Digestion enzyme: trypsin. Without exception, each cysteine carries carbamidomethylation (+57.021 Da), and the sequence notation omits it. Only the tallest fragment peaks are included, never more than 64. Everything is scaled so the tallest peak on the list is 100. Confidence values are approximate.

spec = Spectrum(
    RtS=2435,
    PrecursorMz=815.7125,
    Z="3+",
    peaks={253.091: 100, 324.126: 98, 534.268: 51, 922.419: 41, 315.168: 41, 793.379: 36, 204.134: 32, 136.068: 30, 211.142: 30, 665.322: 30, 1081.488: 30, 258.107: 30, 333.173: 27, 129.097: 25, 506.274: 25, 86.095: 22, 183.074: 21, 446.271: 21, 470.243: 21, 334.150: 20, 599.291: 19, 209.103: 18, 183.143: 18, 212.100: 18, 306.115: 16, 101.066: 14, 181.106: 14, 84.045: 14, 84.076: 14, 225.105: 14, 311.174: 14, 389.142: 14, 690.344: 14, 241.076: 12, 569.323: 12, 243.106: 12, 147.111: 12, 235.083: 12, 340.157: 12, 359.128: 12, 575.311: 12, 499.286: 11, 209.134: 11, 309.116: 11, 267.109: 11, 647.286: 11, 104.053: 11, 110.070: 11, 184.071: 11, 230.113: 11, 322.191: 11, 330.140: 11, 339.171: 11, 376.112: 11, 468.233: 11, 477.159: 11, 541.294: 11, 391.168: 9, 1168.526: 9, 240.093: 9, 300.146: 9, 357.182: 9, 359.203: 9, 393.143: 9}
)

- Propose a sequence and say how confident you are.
  DHAPLMQEINQSGGYNDEIEGK, very high

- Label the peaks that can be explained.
  E-H2O immonium at 84.05, L/I immonium at 86.10, M immonium at 104.05, H immonium at 110.07, y1 at 147.11, internal HA-CO at 181.11, y2 at 204.13, internal HA at 209.10, internal PL at 211.14, a2 at 225.11, internal QE-CO at 230.11, b2-H2O at 235.08, b2 at 253.09, internal QE at 258.11, b3-H2O at 306.12, y3-H2O at 315.17, b3 at 324.13, internal NQS at 330.14, y3 at 333.17, internal EIN-H2O at 339.17, internal EIN at 357.18, internal NDE at 359.13, internal YND at 393.14, y4 at 446.27, internal PLMQ at 470.24, a5 at 506.27, b5 at 534.27, y5 at 575.31, internal PLMQE at 599.29, b6-H2O at 647.29, b6 at 665.32, y6 at 690.34, b7 at 793.38, b8 at 922.42, y10 at 1081.49, y11 at 1168.53